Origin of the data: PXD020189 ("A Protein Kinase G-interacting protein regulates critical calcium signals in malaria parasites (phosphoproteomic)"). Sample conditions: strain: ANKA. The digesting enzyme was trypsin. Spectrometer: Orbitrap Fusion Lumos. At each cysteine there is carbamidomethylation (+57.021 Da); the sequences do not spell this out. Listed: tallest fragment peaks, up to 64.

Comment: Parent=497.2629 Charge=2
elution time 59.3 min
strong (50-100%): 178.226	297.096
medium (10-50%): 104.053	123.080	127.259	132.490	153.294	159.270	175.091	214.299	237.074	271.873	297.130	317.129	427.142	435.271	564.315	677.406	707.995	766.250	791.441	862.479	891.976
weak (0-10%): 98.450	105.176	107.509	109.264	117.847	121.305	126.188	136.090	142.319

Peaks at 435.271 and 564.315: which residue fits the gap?
The residue matching the gap of 129.044 is glutamate (E), residue mass 129.043.

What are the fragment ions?
y3 +IFR 435.271; y4 +E 564.315; y6 +NL 791.441; y7 +A 862.479; b3 +MAN 317.129; a2 175.091; imm(M) 104.053

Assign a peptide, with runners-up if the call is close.
MANLEIFR
Match confidence: secure

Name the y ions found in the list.
y3, y4, y6 and y7.